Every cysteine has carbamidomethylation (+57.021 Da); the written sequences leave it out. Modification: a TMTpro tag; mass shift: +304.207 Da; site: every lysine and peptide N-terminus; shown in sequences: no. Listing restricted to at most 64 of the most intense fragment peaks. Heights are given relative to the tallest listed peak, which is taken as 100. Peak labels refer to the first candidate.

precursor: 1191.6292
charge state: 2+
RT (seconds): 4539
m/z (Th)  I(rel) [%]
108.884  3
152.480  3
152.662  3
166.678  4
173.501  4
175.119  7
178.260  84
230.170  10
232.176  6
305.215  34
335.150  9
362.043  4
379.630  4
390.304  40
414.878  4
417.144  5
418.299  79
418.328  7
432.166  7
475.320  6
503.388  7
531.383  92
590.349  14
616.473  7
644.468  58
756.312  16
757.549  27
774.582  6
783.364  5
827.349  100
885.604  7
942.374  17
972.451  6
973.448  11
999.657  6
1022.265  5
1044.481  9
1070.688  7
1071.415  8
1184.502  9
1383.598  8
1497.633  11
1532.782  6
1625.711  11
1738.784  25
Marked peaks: {"175.12": "y1 +R", "335.15": "y2 +C", "756.31": "y6", "827.35": "y7 +A", "942.37": "y8 +D", "1071.42": "y9 +E", "1184.50": "y10 +L", "1383.60": "y12 +AQ", "1497.63": "y13 +N", "1625.71": "y14 +Q", "1738.78": "y15 +I", "418.30": "b1 +I", "531.38": "b2 +L", "644.47": "b3 +I", "757.55": "b4 +I", "885.60": "b5 +Q", "999.66": "b6 +N", "1070.69": "b7 +A", "432.17": "y3-NH3", "390.30": "a1", "503.39": "a2", "616.47": "a3", "305.22": "cleaved tag"}
Assignment: ILIIQNAQLEDAGSYNCR - 99%
Modified residues: only the fixed ones; Theoretical neutral mass: 2381.2334 Da; Organism: Mus musculus; Order taken from the database: G13-N16

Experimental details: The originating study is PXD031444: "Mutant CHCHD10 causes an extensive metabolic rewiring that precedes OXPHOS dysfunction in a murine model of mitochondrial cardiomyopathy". The sample was sourced from Mus musculus. Sample details: material: heart. The proteins were cleaved with trypsin. For these measurements the instrument was Orbitrap Fusion Lumos and fragmentation was done by HCD.